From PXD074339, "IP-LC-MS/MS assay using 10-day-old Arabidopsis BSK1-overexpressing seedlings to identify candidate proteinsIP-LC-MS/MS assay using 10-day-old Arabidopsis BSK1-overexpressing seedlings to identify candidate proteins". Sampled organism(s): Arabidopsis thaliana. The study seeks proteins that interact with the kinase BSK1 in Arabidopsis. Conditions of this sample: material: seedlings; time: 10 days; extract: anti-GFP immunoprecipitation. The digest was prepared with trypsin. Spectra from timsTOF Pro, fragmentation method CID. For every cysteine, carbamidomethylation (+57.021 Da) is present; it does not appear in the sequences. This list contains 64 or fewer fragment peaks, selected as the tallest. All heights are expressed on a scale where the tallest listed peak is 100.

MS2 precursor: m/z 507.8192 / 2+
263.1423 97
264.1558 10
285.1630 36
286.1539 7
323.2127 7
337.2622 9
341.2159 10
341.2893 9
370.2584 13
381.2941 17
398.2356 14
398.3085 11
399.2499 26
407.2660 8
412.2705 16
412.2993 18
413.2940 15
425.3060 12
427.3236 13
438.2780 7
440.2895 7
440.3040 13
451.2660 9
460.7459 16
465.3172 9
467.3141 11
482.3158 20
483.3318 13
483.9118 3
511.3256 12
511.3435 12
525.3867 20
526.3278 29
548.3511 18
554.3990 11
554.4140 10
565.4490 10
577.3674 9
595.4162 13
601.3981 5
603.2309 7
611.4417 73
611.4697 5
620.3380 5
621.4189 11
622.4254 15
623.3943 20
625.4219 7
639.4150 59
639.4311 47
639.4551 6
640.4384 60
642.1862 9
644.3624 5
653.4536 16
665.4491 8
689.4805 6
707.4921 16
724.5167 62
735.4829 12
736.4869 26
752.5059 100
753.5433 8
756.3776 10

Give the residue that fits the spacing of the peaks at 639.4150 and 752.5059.
That is a gap of 113.0909, so it matches leucine or isoleucine (L/I) (residue mass 113.0841).

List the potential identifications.
KLAVNLIPF
Reliability: 95%
Alternative assignments: none in contention

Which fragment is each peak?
{"752.51": "b7", "263.14": "y2", "639.42": "b6", "526.33": "b5", "412.30": "b4", "735.48": "b7-NH3", "621.42": "b6-H2O", "440.29": "int(VNLI)"}

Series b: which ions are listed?
b4, b5, b6 and b7.

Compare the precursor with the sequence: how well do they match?
Error -3.5 ppm vs. calculated m/z 507.8210.